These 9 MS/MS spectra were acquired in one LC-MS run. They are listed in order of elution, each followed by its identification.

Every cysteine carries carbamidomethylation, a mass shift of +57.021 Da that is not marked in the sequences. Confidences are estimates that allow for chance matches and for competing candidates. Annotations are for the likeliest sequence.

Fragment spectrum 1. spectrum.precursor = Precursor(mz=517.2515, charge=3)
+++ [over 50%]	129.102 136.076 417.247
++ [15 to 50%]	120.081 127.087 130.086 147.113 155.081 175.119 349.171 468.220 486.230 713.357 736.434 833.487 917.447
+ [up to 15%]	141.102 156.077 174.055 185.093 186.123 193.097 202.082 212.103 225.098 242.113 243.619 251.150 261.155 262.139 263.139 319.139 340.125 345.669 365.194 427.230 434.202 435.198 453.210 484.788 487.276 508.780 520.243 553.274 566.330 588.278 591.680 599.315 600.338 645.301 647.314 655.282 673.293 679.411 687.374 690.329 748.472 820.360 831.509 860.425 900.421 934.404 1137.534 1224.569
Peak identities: 147.113 -> y1 | 262.139 -> y2 | 349.171 -> y3 | 486.230 -> y4 | 243.619 -> y4²⁺ | 599.315 -> y5 | 713.357 -> y6 | 860.425 -> y7 | 917.447 -> y8 | 1137.534 -> y10 | 1224.569 -> y11 | 129.102 -> y1-H2O | 130.086 -> y1-NH3 | 468.220 -> y4-H2O | 900.421 -> y8-NH3 | 212.103 -> b2-NH3 | 155.081 -> b3-NH3²⁺ | 453.210 -> b5-NH3 | 673.293 -> b7-NH3 | 820.360 -> b8-NH3 | 934.404 -> b9-NH3 | 185.093 -> internal PS | 225.098 -> internal HS | 242.113 -> internal GPS | 251.150 -> internal LH | 319.139 -> internal GFN | 340.125 -> internal HSD | 365.194 -> internal NLH | 120.081 -> Imm-F | 136.076 -> Imm-Y
Interpretation: [+43.0058]-KGPSGYGFNLHSDK (prob. 99%)
Theoretical neutral mass: 1548.7321 Da
Bonds covered: 10 of 13
Species: Homo sapiens

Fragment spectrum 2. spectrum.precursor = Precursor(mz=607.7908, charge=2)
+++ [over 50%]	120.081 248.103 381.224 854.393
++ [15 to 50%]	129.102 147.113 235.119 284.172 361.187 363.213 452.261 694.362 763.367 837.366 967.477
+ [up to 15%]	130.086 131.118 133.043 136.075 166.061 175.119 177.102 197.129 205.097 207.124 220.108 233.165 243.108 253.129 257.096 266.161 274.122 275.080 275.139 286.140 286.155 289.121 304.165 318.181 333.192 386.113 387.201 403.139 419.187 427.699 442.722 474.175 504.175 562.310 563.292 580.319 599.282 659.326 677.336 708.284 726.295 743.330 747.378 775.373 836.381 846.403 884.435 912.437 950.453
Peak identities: 147.113 -> y1 | 284.172 -> y2 | 381.224 -> y3 | 452.261 -> y4 | 580.319 -> y5 | 694.362 -> y6 | 854.393 -> y7 | 427.699 -> y7²⁺ | 967.477 -> y8 | 248.103 -> b2 | 361.187 -> b3 | 129.102 -> y1-H2O | 130.086 -> y1-NH3 | 266.161 -> y2-H2O | 363.213 -> y3-H2O | 563.292 -> y5-NH3 | 677.336 -> y6-NH3 | 837.366 -> y7-NH3 | 419.187 -> y7-NH3²⁺ | 950.453 -> y8-NH3 | 220.108 -> a2 | 333.192 -> a3 | 599.282 -> prec-NH3²⁺ | 207.124 -> internal PH-CO | 235.119 -> internal PH | 243.108 -> internal NQ | 274.122 -> internal LC | 275.080 -> internal CN | 403.139 -> internal CNQ | 474.175 -> internal CNQA | 120.081 -> Imm-F | 133.043 -> Imm-C(cam)
Interpretation: [+43.0058]-GFLCNQAPHK (prob. 99%)
Theoretical neutral mass: 1213.5662 Da
Bonds covered: 8 of 9
Species: Homo sapiens

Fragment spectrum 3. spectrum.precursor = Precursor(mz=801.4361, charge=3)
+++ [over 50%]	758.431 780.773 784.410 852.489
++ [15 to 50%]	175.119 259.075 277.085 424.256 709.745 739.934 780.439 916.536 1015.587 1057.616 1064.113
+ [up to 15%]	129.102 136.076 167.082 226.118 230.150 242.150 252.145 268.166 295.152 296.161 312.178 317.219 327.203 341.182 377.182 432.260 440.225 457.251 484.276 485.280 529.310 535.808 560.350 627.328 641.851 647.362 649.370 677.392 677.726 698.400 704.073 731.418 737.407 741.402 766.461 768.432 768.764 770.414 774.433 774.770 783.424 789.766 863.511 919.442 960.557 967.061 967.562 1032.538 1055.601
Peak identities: 175.119 -> y1 | 457.251 -> y4 | 766.461 -> y7 | 863.511 -> y8 | 432.260 -> y8²⁺ | 960.557 -> y9 | 1057.616 -> y10 | 529.310 -> y10²⁺ | 739.934 -> y14²⁺ | 852.489 -> y16²⁺ | 916.536 -> y17²⁺ | 967.061 -> y18²⁺ | 1015.587 -> y19²⁺ | 677.392 -> y19³⁺ | 1064.113 -> y20²⁺ | 709.745 -> y20³⁺ | 770.414 -> b14²⁺ | 440.225 -> y4-NH3 | 731.418 -> y14-NH3²⁺ | 1055.601 -> y20-NH3²⁺ | 296.161 -> internal PPT | 327.203 -> internal PTK | 424.256 -> internal PPTK | 647.362 -> internal PQPPAR | 649.370 -> internal PPTKPQ | 677.726 -> y19³⁺ M+1 | 967.562 -> y18²⁺ M+1
Interpretation: [+43.0058]-TMPPTKPQPPARPPPPVLPANR (prob. 90%)
Theoretical neutral mass: 2401.3053 Da
Bonds covered: 12 of 21
Species: Homo sapiens

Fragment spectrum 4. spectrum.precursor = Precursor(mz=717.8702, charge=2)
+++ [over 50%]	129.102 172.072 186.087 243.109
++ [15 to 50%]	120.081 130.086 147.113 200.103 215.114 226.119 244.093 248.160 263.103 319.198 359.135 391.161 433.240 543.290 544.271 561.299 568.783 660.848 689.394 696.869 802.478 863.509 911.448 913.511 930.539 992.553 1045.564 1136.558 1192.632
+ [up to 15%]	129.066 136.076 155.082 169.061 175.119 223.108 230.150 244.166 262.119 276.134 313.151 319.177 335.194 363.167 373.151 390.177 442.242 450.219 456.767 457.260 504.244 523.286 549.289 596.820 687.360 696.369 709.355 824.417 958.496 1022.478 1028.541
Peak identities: 147.113 -> y1 | 248.160 -> y2 | 319.198 -> y3 | 433.240 -> y4 | 561.299 -> y5 | 689.394 -> y6 | 802.478 -> y7 | 930.539 -> y8 | 1045.564 -> y9 | 523.286 -> y9²⁺ | 1192.632 -> y10 | 596.820 -> y10²⁺ | 660.848 -> y12²⁺ | 172.072 -> b2 | 243.109 -> b3 | 390.177 -> b4 | 129.102 -> y1-H2O | 130.086 -> y1-NH3 | 230.150 -> y2-H2O | 543.290 -> y5-H2O | 544.271 -> y5-NH3 | 913.511 -> y8-NH3 | 456.767 -> y8-H2O²⁺ | 457.260 -> y8-NH3²⁺ | 1028.541 -> y9-NH3 | 215.114 -> a3 | 709.355 -> prec-NH3²⁺ | 129.066 -> internal GA | 186.087 -> internal NA | 244.093 -> internal DQ | 263.103 -> internal FD | 276.134 -> internal GAF | 391.161 -> internal FDQ | 442.242 -> internal KQNA | 504.244 -> internal FDQL | 120.081 -> Imm-F
Interpretation: [+43.0058]-AGAFDQLKQNATK (prob. 99%)
Theoretical neutral mass: 1433.7263 Da
Bonds covered: 12 of 12
Species: Homo sapiens

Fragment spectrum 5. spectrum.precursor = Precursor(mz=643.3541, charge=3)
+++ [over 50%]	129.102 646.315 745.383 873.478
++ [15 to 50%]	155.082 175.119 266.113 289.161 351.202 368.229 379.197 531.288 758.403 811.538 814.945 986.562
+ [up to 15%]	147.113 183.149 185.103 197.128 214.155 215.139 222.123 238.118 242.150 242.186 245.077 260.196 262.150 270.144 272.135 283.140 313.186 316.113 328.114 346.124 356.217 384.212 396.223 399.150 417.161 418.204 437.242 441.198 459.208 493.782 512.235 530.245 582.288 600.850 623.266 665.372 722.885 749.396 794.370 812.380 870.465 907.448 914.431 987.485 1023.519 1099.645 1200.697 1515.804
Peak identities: 175.119 -> y1 | 289.161 -> y2 | 418.204 -> y3 | 531.288 -> y4 | 646.315 -> y5 | 745.383 -> y6 | 873.478 -> y7 | 437.242 -> y7²⁺ | 986.562 -> y8 | 493.782 -> y8²⁺ | 1099.645 -> y9 | 1200.697 -> y10 | 600.850 -> y10²⁺ | 665.372 -> y11²⁺ | 722.885 -> y12²⁺ | 1515.804 -> y13 | 758.403 -> y13²⁺ | 814.945 -> y14²⁺ | 272.135 -> y2-NH3 | 749.396 -> y13-H2O²⁺ | 870.465 -> y15-NH3²⁺ | 283.140 -> b2-NH3 | 396.223 -> b3-NH3 | 582.288 -> b5-NH3 | 812.380 -> b7-NH3 | 197.128 -> internal TL-H2O | 214.155 -> internal QL-CO | 215.139 -> internal TL | 242.150 -> internal QL | 242.186 -> internal LK | 245.077 -> internal DE | 313.186 -> internal QLA | 316.113 -> internal ADE | 328.114 -> internal DET-H2O | 346.124 -> internal DET | 417.161 -> internal ADET | 459.208 -> internal DETL
Interpretation: [+43.0058]-KQLADETLLKVDLENR (prob. 99%)
Theoretical neutral mass: 1927.0375 Da
Bonds covered: 14 of 15
Species: Homo sapiens

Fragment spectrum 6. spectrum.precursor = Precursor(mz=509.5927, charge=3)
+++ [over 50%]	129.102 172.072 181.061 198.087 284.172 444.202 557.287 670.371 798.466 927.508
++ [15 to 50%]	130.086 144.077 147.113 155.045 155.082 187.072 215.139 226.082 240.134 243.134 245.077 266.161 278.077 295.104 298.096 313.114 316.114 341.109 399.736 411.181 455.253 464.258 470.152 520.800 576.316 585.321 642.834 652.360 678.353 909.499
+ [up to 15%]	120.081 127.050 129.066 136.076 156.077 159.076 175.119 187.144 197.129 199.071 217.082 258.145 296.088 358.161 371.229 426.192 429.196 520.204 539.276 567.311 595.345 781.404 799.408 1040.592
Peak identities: 147.113 -> y1 | 284.172 -> y2 | 444.202 -> y3 | 557.287 -> y4 | 670.371 -> y5 | 798.466 -> y6 | 399.736 -> y6²⁺ | 927.508 -> y7 | 464.258 -> y7²⁺ | 1040.592 -> y8 | 520.800 -> y8²⁺ | 585.321 -> y9²⁺ | 642.834 -> y10²⁺ | 678.353 -> y11²⁺ | 172.072 -> b1 | 129.102 -> y1-H2O | 130.086 -> y1-NH3 | 266.161 -> y2-H2O | 426.192 -> y3-H2O | 539.276 -> y4-H2O | 909.499 -> y7-H2O | 455.253 -> y7-H2O²⁺ | 576.316 -> y9-H2O²⁺ | 226.082 -> b2-NH3 | 341.109 -> b3-NH3 | 470.152 -> b4-NH3 | 144.077 -> a1 | 159.076 -> internal AD-CO | 187.072 -> internal AD | 215.139 -> internal EI-CO | 217.082 -> internal DE-CO | 240.134 -> internal EK-H2O | 243.134 -> internal EI | 245.077 -> internal DE | 258.145 -> internal EK | 298.096 -> internal CH | 316.114 -> internal ADE | 358.161 -> internal DEI | 371.229 -> internal IEK | 411.181 -> internal LCH | 429.196 -> internal ADEI
Interpretation: [+43.0058]-QADEIEKILCHK (prob. 99%)
Theoretical neutral mass: 1525.7559 Da
Bonds covered: 11 of 11
Species: Homo sapiens

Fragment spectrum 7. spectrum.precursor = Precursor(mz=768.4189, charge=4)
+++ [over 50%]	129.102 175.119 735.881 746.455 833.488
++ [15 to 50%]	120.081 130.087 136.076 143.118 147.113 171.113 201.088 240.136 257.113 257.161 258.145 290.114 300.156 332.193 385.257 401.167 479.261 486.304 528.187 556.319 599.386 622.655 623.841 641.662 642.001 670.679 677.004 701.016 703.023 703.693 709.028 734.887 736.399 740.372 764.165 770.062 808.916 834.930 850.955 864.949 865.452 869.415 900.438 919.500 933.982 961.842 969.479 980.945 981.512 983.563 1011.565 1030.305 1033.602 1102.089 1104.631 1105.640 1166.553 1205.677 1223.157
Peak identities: 175.119 -> y1 | 385.257 -> y3 | 486.304 -> y4 | 599.386 -> y5 | 746.455 -> y6 | 833.488 -> y7 | 1033.602 -> y9 | 1104.631 -> y10 | 171.113 -> b2 | 300.156 -> b3 | 864.949 -> b16²⁺ | 622.655 -> b17³⁺ | 709.028 -> b20³⁺ | 850.955 -> y15-NH3²⁺ | 143.118 -> a2 | 401.167 -> internal AEAE | 120.081 -> Imm-F | 865.452 -> b16²⁺ M+1 | 1105.640 -> y10 M+1
Interpretation: VAEAEKQLGAAERDFIHTASISFLTPLR (prob. 99%)
Theoretical neutral mass: 3069.6247 Da
Bonds covered: 13 of 27
Species: Homo sapiens

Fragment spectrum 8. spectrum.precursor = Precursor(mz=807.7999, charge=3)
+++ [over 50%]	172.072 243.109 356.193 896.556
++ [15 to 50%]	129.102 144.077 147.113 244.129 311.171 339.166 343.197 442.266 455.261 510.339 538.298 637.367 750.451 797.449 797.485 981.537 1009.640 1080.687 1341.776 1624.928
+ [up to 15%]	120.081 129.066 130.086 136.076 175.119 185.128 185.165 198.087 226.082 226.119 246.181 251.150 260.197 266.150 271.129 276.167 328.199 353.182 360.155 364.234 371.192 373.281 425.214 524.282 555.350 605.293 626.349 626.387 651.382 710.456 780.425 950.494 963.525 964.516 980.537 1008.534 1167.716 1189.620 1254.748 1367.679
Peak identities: 147.113 -> y1 | 260.197 -> y2 | 373.281 -> y3 | 510.339 -> y4 | 710.456 -> y6 | 797.485 -> y7 | 896.556 -> y8 | 1009.640 -> y9 | 1080.687 -> y10 | 1167.716 -> y11 | 1254.748 -> y12 | 1341.776 -> y13 | 1624.928 -> y16 | 172.072 -> b1 | 243.109 -> b2 | 356.193 -> b3 | 455.261 -> b4 | 797.449 -> b7 | 981.537 -> b9 | 129.102 -> y1-H2O | 130.086 -> y1-NH3 | 226.082 -> b2-NH3 | 339.166 -> b3-NH3 | 780.425 -> b7-NH3 | 963.525 -> b9-H2O | 964.516 -> b9-NH3 | 144.077 -> a1 | 328.199 -> a3 | 185.128 -> internal AI | 244.129 -> internal DK | 251.150 -> internal LH | 343.197 -> internal VDK | 364.234 -> internal LHL | 371.192 -> internal PSVS | 425.214 -> internal SSLH | 442.266 -> internal VDKV
Interpretation: [+43.0058]-QAIVDKVPSVSSSALVSSLHLLK (prob. 99%)
Theoretical neutral mass: 2420.3639 Da
Bonds covered: 18 of 22
Species: Homo sapiens

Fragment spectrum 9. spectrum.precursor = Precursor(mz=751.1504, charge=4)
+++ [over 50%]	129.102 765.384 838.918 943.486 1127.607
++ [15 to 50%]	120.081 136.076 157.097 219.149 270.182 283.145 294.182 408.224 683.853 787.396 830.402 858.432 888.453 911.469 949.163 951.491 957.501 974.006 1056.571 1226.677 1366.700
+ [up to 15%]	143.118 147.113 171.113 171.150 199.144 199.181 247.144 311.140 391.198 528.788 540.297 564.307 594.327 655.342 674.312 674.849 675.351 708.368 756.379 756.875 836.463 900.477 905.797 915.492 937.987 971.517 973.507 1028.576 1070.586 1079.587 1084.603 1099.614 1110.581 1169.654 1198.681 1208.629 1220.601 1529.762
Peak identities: 147.113 -> y1 | 294.182 -> y2 | 408.224 -> y3 | 594.327 -> y5 | 708.368 -> y6 | 836.463 -> y7 | 951.491 -> y8 | 1079.587 -> y9 | 540.297 -> y9²⁺ | 1208.629 -> y10 | 655.342 -> y11²⁺ | 1366.700 -> y12 | 683.853 -> y12²⁺ | 1529.762 -> y13 | 765.384 -> y13²⁺ | 838.918 -> y14²⁺ | 888.453 -> y15²⁺ | 937.987 -> y16²⁺ | 973.507 -> y17²⁺ | 911.469 -> y24³⁺ | 949.163 -> y25³⁺ | 157.097 -> b1 | 270.182 -> b2 | 830.402 -> b7 | 943.486 -> b8 | 1056.571 -> b9 | 528.788 -> b9²⁺ | 1127.607 -> b10 | 564.307 -> b10²⁺ | 1226.677 -> b11 | 391.198 -> y3-NH3 | 674.849 -> y12-H2O²⁺ | 756.379 -> y13-H2O²⁺ | 756.875 -> y13-NH3²⁺ | 1110.581 -> b10-NH3 | 129.102 -> a1 | 915.492 -> a8 | 1028.576 -> a9 | 1099.614 -> a10 | 1198.681 -> a11 | 143.118 -> internal AV-CO | 171.113 -> internal AV | 171.150 -> internal VV-CO | 199.144 -> internal VV | 219.149 -> internal VF-CO | 247.144 -> internal VF | 283.145 -> internal FY-CO | 311.140 -> internal FY | 120.081 -> Imm-F | 136.076 -> Imm-Y | 675.351 -> y12-H2O²⁺ M+1 | 974.006 -> y17²⁺ M+1
Interpretation: [+43.0058]-IISSDRDLLAVVFYGTEKDKNSVNFK (prob. 99%)
Theoretical neutral mass: 3000.5557 Da
Bonds covered: 20 of 25
Species: Homo sapiens

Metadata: Sampled organism(s): Homo sapiens. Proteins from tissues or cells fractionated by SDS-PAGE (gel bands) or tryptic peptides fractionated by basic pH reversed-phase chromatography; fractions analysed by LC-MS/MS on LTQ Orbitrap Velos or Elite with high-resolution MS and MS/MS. Sample conditions: clinical group: histologically normal; time: adult; material: natural killer cells; extract: basic reversed-phase peptide fractionation; method: basic reversed-phase fractionation, LTQ Orbitrap Elite; fraction: 12. Peptides were produced with trypsin as the protease. Dissociation method: HCD.